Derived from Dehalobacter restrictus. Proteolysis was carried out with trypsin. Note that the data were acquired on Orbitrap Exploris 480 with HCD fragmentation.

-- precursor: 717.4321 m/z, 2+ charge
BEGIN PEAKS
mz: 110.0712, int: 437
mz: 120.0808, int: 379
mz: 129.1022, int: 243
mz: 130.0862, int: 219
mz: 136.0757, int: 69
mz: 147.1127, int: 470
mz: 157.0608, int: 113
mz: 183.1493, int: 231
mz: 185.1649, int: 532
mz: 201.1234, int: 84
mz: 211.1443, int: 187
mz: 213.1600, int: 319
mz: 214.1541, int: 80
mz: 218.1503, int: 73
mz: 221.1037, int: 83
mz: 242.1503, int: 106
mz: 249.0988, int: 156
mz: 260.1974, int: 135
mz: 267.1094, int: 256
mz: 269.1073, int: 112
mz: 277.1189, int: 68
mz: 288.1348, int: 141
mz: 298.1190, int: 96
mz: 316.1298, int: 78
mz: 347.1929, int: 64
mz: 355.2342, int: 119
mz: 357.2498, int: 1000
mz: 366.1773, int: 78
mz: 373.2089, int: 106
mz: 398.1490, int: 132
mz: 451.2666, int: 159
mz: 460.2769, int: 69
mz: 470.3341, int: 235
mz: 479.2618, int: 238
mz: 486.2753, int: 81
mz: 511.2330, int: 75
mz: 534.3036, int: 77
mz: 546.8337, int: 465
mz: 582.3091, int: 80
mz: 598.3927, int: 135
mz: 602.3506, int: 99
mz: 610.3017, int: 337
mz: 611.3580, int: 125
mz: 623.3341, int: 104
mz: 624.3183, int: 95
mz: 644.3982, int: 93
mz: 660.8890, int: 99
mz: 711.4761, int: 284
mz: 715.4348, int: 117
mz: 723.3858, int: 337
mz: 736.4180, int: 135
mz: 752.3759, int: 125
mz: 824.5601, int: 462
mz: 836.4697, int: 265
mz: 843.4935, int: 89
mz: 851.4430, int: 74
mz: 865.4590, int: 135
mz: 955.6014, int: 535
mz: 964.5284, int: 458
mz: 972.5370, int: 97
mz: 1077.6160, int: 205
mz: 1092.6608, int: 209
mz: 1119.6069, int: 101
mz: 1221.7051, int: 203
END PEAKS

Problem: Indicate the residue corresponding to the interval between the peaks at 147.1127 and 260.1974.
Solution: Here the gap is 113.0847, a match for leucine or isoleucine (L/I) with its residue mass of 113.0841.

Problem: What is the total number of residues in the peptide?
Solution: Number of residues: 12.

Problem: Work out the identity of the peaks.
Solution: 147.1127 [y1 +K], 260.1974 [y2 +L], 357.2498 [y3 +P], 470.3341 [y4 +L], 598.3927 [y5 +Q], 711.4761 [y6 +L], 824.5601 [y7 +L], 955.6014 [y8 +M], 1092.6608 [y9 +H], 546.8337 [y9++], 1221.7051 [y10 +E], 611.3580 [y10++], 660.8890 [y11++ +V], 213.1600 [b2 +IV], 479.2618 [b4 +EH], 610.3017 [b5 +M], 723.3858 [b6 +L], 836.4697 [b7 +L], 964.5284 [b8 +Q], 1077.6160 [b9 +L], 129.1022 [y1-H2O], 130.0862 [y1-NH3], 602.3506 [y10-H2O++], 185.1649 [a2], 451.2666 [a4], 582.3091 [a5], 183.1493 [LP-CO internal], 211.1443 [LP internal], 214.1541 [LQ-CO internal], 242.1503 [LQ internal], 249.0988 [EH-H2O internal], 267.1094 [EH internal], 269.1073 [HM internal], 355.2342 [LLQ internal], 366.1773 [VEH internal], 398.1490 [EHM internal], 486.2753 [MLLQ internal], 511.2330 [EHML internal], 110.0712 [immonium H]

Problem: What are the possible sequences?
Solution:
1) IVEHMLLQLPLK, confident

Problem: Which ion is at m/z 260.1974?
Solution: It is y2 at m/z 260.1974: the last 2 residues (LK), charge 1+.

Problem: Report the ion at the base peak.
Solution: The peak at m/z 357.2498 belongs to y3, i.e. the last 3 residues (PLK), charge 1+.

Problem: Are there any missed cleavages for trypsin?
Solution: Zero.